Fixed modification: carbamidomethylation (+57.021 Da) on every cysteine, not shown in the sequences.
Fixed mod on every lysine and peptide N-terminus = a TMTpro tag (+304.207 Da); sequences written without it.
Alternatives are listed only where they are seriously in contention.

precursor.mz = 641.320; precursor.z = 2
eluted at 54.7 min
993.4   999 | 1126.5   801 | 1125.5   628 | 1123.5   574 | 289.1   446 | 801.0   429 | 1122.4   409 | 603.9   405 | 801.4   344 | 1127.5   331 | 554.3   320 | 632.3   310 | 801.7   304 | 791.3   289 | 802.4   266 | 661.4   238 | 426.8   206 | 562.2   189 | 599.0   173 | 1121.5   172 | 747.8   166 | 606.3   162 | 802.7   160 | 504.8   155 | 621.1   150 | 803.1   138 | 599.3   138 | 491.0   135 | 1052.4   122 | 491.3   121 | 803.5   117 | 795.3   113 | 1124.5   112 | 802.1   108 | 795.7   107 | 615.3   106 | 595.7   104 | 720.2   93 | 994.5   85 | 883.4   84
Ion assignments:
289.1 y3
491.3 b1
562.2 b2
621.1 y6
632.3 p-H2O 2+
661.4 b3
720.2 y7
791.3 y8
993.4 b6
994.5 b6 M+1
Top candidate: WAVGCDGGR
Reliability: very high
Formula: C48[13C]7H85N15[15N]2O16S; Intensity explained: 28%; Bond coverage: 4 of 8; Protein's organism: Streptomyces formicae; Observed mass: 1280.625 Da

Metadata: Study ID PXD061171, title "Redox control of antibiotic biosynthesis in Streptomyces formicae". Species of origin: Streptomyces formicae. Proteolytic enzyme: trypsin. Fragmentation: CID; instrument: Orbitrap Eclipse. Fragment m/z values are accurate only to about 0.5.